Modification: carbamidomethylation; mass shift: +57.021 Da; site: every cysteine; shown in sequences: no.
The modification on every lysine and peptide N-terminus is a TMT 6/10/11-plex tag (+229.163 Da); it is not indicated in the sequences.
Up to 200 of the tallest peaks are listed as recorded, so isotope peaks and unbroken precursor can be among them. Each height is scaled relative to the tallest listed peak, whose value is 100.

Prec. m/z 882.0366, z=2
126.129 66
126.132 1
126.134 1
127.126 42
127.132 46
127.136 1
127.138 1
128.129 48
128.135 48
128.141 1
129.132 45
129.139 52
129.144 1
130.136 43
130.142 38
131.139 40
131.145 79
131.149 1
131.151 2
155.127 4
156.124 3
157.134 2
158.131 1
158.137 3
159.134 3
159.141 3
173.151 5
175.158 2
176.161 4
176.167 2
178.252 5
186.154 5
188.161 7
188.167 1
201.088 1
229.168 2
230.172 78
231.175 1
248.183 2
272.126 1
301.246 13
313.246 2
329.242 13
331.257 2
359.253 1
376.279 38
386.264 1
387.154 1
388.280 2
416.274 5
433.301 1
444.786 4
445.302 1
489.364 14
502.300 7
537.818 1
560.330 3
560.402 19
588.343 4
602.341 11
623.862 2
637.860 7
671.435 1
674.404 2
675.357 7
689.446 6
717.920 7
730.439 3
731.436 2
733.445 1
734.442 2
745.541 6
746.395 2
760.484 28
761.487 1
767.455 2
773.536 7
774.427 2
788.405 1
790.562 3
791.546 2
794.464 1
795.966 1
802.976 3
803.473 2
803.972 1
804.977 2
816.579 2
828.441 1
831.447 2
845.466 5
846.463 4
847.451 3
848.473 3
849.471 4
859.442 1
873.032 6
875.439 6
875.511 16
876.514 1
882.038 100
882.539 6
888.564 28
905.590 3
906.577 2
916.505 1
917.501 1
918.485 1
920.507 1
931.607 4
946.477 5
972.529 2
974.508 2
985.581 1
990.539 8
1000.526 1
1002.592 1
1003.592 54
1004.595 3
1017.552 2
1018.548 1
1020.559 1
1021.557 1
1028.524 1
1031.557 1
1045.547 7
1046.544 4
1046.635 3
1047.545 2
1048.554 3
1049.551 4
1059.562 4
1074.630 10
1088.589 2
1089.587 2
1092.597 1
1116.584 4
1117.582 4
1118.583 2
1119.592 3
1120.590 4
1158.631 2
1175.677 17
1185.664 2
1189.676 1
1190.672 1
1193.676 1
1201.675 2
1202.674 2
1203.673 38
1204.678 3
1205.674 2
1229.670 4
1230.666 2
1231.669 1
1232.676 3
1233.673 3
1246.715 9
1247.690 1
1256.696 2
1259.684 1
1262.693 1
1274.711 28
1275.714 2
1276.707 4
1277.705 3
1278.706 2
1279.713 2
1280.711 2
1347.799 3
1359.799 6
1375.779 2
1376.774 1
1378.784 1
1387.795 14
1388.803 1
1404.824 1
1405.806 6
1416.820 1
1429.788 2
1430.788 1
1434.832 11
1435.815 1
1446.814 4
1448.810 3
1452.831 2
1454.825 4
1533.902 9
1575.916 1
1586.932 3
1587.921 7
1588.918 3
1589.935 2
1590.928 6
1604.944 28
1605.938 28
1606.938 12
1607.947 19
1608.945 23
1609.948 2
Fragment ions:
126.13  tag reporter
126.13  tag reporter
126.13  tag reporter
127.13  tag reporter
127.13  tag reporter
127.14  tag reporter
127.14  tag reporter
128.13  tag reporter
128.14  tag reporter
128.14  tag reporter
129.13  tag reporter
129.14  tag reporter
129.14  tag reporter
130.14  tag reporter
130.14  tag reporter
131.14  tag reporter
131.15  tag reporter
131.15  tag reporter
131.15  tag reporter
201.09  int AE
230.17  whole tag
231.18  whole tag isotope
272.13  int AEA
301.25  a1
329.24  b1
359.25  y1-NH3
376.28  y1
387.15  int DAEA
388.28  a2
416.27  b2
445.30  int SK
489.36  y2
502.30  b5^2+
537.82  b6^2+
560.33  int SKD
560.40  y3
602.34  b7^2+
637.86  b8^2+
671.44  y4-H2O
674.40  y8^2+
675.36  int SKDD
689.45  y4
717.92  y9^2+
745.54  a3
760.48  y5
761.49  y5 isotope
773.54  b3
873.03  precursor-H2O^2+
875.51  y6
876.51  y6 isotope
882.04  precursor^2+
882.54  precursor^2+ isotope
888.56  b4
972.53  y7-H2O
985.58  b5-H2O
990.54  y7
1003.59  b5
1004.60  b5 isotope
1046.64  a6
1074.63  b6
1175.68  a7
1185.66  b7-H2O
1203.67  b7
1204.68  b7 isotope
1205.67  b7 2nd isotope
1246.72  a8
1256.70  b8-H2O
1274.71  b8
1275.71  b8 isotope
1347.80  y8
1359.80  a9
1387.80  b9
1388.80  b9 isotope
1416.82  y9-H2O
1434.83  y9
Top candidate: VSKDDAEAIK
Probability correct: 99%
Other candidates: none found
Modifications: only the fixed ones; Elemental formula: C69[13C]12H138N15[15N]3O24; Theoretical neutral mass: 1762.0445 Da; Bond coverage: 9 of 9; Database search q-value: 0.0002; From protein: Large ribosomal subunit protein bL12 (rplL, B8G1V3); Measured neutral mass: 1762.059 Da

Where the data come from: Biological source: Desulfitobacterium hafniense DCB-2. Conditions of this sample: strain: DCB-2; material: cells; extract: OFF-Gel peptide fraction; fraction: 02. Proteins were cut into peptides with trypsin. MS instrument: Orbitrap Fusion Lumos | fragmentation: HCD.